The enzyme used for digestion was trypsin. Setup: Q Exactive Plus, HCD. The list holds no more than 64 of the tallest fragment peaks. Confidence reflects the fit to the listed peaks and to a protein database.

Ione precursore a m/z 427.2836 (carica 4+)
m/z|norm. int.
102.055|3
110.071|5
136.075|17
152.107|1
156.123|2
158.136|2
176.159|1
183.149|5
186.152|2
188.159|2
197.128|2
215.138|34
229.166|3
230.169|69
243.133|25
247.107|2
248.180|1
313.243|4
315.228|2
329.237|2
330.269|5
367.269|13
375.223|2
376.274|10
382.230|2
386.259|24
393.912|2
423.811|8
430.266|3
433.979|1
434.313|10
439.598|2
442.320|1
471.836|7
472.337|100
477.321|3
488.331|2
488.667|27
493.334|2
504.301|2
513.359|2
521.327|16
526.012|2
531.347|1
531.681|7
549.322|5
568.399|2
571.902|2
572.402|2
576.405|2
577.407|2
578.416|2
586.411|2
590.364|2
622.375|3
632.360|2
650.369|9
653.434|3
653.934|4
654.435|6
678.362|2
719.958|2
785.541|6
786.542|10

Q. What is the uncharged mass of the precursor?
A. Evaluating 4 × (m/z − 1.00728) gives 1705.105 Da.

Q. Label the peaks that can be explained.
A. 376.27 -> y1 +K(tmt), 367.27 -> y2(2+) +K(tmt), 423.81 -> y3(2+) +I, 472.34 -> y4(2+) +P, 315.23 -> y4(3+), 434.31 -> y5(3+) +K(tmt), 488.67 -> y6(3+) +Y, 531.68 -> y7(3+) +E, 243.13 -> b2 +LE, 382.23 -> b4(2+) +YK(tmt), 215.14 -> a2, 493.33 -> int(YK(tmt)-28), 521.33 -> int(YK(tmt)), 568.40 -> int(K(tmt)PI), 632.36 -> int(EYK(tmt)-18), 650.37 -> int(EYK(tmt)), 102.06 -> immonium E, 136.08 -> immonium Y, 230.17 -> intact tag

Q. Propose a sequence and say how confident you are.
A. {"LEYK(tmt)PIK(tmt)K(tmt)": "99%"}

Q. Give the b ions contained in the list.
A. b2 and b4.

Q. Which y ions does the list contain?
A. y1, y2, y3, y4, y5, y6 and y7.

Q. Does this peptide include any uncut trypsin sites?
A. 1; cleavage was missed after K7.